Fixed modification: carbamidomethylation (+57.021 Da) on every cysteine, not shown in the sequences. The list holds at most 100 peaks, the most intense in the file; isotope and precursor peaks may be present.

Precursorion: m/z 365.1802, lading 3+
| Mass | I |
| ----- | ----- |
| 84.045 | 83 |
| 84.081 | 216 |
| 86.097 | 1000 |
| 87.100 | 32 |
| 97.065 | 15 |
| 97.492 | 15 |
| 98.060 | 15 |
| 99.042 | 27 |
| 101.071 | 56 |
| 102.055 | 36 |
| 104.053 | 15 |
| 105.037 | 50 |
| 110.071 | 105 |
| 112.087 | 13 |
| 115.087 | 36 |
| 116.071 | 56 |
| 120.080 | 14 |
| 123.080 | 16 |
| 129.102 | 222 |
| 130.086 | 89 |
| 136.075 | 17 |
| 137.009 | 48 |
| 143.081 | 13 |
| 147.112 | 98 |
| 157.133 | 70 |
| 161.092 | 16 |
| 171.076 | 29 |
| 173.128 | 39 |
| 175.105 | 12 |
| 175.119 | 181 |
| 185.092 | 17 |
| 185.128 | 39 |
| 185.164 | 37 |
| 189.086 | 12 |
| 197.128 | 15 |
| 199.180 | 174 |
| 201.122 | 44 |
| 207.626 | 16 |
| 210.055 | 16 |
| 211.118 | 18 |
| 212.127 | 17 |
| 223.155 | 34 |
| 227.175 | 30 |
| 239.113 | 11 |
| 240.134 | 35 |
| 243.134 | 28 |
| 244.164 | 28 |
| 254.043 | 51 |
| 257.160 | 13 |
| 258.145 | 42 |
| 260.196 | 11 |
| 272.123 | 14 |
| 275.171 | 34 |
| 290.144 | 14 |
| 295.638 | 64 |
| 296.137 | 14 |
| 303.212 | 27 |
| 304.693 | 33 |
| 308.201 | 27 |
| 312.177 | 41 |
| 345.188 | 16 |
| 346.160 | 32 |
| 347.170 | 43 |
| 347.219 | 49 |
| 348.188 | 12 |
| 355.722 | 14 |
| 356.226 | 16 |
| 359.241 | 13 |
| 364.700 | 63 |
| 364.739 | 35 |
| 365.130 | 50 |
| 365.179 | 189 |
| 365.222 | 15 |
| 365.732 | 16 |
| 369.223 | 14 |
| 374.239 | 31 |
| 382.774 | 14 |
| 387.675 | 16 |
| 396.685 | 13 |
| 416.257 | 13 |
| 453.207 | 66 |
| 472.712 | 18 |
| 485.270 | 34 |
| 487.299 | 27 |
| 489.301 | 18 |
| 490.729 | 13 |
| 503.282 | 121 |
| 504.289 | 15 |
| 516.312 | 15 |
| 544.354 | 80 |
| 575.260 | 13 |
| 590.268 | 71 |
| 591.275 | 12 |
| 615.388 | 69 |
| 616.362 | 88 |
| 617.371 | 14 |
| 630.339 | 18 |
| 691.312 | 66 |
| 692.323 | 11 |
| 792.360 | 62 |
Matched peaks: 175.12 is y1 +R, 290.14 is y2 +N(+0.98), 453.21 is y3 +Y, 590.27 is y4 +H, 295.64 is y4 2+, 691.31 is y5 +T, 346.16 is y5 2+, 792.36 is y6 +T, 396.69 is y6 2+, 490.73 is y8 2+ +ST, 201.12 is b2 +IS, 387.68 is y6-H2O 2+, 173.13 is a2, 365.18 is parent 3+, 86.10 is Imm-L/I, 110.07 is Imm-H, 112.09 is Imm-R-NH3, 136.08 is Imm-Y, 87.10 is Imm-L/I iso1, 296.14 is y4 2+ iso1, 591.28 is y4 iso1
Interpretation: ISTTTHYN(+0.98)R
Match probability: 0.99
Alternative assignments: none
Chemical formula: C46H72N14O17 | Calculated mass: 1092.5200 Da | Share of listed intensity explained: 41% | Bonds covered: 8 of 8 | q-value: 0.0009 | Neutral mass: 1092.519 Da | Residues the ladder does not order: none

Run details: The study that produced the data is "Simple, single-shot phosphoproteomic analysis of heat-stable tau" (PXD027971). Species in the dataset: Macaca mulatta and Rattus norvegicus. Experimental condition: material: dorsolateral prefrontal cortex; time: 28.6 years of age; age group: aged; extract: heat-stable fraction, total lysate (unenriched). Digestion protease: trypsin. Measurements were performed with Q Exactive as the instrument.